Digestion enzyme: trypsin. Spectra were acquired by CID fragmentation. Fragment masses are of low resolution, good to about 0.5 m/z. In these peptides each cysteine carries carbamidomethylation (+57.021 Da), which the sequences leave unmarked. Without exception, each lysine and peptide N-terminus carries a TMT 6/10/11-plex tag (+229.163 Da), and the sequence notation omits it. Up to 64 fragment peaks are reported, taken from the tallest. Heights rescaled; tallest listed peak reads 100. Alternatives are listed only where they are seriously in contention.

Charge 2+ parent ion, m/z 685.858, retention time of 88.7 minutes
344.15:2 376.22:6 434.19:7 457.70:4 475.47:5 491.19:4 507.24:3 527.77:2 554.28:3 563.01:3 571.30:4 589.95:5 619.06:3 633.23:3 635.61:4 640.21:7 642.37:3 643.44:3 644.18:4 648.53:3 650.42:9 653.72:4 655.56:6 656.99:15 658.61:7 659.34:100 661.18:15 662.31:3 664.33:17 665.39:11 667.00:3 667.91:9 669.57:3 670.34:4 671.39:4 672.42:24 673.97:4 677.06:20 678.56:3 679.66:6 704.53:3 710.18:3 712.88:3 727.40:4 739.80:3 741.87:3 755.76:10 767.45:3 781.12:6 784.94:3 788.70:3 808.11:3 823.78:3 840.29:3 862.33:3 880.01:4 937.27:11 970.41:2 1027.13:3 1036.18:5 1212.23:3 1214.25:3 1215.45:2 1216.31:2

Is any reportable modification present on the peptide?
No.

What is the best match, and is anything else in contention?
#1 NFVAFEVCR (99%)

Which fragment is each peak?
344.15 b1+; 434.19 y3+; 491.19 b2+; 563.01 y4+; 644.18 b4-NH3+; 661.18 b4+; 662.31 b4+ isotope; 710.18 y5+; 781.12 y6+; 808.11 b5+; 937.27 b6+